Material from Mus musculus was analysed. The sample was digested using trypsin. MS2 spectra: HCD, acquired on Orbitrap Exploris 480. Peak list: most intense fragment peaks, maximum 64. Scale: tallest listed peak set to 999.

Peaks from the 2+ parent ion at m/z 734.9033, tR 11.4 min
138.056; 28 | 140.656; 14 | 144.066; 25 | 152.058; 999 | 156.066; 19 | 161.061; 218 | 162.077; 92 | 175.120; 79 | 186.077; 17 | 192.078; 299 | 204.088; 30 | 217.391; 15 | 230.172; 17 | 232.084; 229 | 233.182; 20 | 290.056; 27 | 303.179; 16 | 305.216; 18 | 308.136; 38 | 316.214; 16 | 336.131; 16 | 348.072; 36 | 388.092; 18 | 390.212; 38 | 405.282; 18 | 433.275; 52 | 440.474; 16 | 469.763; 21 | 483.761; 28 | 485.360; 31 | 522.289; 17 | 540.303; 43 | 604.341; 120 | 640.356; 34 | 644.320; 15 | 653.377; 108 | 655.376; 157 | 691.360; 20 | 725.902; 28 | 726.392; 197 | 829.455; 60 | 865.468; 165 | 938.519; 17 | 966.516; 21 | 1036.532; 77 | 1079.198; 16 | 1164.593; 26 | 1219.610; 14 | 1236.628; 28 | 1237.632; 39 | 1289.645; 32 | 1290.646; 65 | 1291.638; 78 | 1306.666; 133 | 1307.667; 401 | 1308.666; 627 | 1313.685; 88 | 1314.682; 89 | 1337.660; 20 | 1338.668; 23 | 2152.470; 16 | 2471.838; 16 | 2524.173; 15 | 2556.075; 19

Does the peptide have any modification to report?
Yes, the peptide is modified: a TMTpro tag on the N-terminus.

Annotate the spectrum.
726.392: p-NH3++, 865.468: y7, 604.341: b3, 175.120: y1, 1036.532: y9, 829.455: b5, 433.275: b1, 540.303: b7++, 390.212: y3, 640.356: y5, 725.902: p-H2O++, 483.761: b6++, 966.516: b6, 405.282: a1, 305.216: intact tag, 938.519: a6, 303.179: y2

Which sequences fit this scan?
#1 [TMTpro]-QGNPQHLSQR | 0.99

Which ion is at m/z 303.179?
For m/z 303.179, the assignment is y2: the last 2 residues (QR), charge 1+.